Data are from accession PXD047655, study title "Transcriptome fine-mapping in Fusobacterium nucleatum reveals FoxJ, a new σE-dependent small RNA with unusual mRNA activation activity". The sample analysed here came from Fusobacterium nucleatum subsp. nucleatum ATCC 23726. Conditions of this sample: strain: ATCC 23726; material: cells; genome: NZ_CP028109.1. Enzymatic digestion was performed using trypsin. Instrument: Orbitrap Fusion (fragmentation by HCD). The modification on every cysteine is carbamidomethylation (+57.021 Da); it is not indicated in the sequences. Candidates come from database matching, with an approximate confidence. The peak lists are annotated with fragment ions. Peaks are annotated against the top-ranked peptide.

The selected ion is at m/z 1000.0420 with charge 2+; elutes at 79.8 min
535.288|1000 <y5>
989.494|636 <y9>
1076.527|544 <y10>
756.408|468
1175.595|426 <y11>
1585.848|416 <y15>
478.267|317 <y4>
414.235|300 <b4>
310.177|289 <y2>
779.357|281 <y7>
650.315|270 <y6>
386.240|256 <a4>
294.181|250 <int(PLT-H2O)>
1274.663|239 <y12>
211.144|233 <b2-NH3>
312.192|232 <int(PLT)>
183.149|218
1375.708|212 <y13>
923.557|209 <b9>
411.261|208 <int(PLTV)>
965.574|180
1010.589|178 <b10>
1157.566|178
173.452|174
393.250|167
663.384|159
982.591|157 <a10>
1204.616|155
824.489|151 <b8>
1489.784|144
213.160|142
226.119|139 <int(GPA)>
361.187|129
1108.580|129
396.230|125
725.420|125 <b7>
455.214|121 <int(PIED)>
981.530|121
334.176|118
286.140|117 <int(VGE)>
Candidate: KVGEPLTVVSPIEDGPAYK [confident, 99%]
Mods: none | Formula: C91H147N21O29 | Matched intensity: 74% | Cleavages seen: 11 of 18 | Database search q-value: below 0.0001 | Organism: Fusobacterium nucleatum | Observed mass: 1998.069 Da | Order not shown by the fragments: K1-E4, P5-L6, P11-I12, P16-A17, Y18-K19